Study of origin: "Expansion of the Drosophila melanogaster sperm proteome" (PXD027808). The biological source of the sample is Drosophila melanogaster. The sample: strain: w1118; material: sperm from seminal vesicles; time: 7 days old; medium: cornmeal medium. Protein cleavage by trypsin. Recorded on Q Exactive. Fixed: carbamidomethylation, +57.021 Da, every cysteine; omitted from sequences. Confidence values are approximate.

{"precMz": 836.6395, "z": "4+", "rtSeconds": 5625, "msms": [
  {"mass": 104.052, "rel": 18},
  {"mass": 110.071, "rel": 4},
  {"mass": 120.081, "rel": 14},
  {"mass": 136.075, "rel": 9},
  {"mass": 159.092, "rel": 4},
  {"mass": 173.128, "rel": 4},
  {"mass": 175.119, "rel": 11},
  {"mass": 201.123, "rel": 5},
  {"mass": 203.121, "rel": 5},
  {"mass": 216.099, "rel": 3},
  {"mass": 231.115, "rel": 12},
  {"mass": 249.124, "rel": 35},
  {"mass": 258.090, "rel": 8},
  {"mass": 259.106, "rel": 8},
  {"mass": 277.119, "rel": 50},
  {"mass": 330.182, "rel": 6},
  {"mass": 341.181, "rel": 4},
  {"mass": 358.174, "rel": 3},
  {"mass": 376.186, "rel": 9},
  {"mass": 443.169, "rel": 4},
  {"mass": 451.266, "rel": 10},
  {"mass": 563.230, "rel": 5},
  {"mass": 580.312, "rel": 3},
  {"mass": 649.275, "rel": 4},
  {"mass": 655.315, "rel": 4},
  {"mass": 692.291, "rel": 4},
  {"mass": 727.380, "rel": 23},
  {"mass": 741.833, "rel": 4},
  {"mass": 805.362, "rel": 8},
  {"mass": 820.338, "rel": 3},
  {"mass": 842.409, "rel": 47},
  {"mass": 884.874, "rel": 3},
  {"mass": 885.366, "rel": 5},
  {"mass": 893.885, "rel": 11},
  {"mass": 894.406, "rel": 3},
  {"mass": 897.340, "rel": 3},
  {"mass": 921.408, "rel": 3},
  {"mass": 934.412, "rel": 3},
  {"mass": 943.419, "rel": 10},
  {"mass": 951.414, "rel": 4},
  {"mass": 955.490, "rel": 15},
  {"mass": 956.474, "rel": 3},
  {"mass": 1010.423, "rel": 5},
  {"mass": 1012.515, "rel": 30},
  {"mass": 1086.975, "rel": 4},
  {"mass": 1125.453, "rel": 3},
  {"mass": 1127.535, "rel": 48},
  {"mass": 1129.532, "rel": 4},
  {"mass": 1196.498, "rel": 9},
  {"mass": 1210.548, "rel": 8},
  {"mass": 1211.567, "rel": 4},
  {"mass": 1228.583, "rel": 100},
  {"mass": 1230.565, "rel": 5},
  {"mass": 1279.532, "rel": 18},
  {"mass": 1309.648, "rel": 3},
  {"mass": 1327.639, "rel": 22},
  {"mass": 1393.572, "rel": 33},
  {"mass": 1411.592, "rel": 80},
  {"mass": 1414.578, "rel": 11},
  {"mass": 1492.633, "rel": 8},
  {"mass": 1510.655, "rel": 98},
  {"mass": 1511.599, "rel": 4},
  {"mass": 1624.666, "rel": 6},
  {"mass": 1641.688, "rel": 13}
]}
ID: EFVPCGQWMHIDATNVMVTN(deam)GIDFEYLR 0.99
Calculated mass: 3342.5148 Da
Precursor mass error: +4.2 ppm
Bond coverage: 14 of 27
Protein match: Cytosol aminopeptidase (S-Lap1, Q9VSM6)
Position in protein: 499-526
Identified fragments: y1 +R at 175.119, y3 +YL at 451.266, y4 +E at 580.312, y5 +F at 727.380, y6 +D at 842.409, y7 +I at 955.490, y8 +G at 1012.515, y9 +N(deam) at 1127.535, y10 +T at 1228.583, y11 +V at 1327.639, b2 +EF at 277.119, b3 +V at 376.186, b15++ at 893.885, b16++ +V at 943.419, y10-NH3 at 1211.567, y11-H2O at 1309.648, y11-H2O++ at 655.315, b2-H2O at 259.106, b3-H2O at 358.174, b15-H2O++ at 884.874, b15-NH3++ at 885.366, b16-H2O++ at 934.412, a2 at 249.124, VT-CO internal at 173.128, VT internal at 201.123, VM-CO internal at 203.121, TN internal at 216.099, VM internal at 231.115, PC internal at 258.090, PCGQ internal at 443.169, Imm-M at 104.052, Imm-H at 110.071, Imm-F at 120.081, Imm-Y at 136.075, Imm-W at 159.092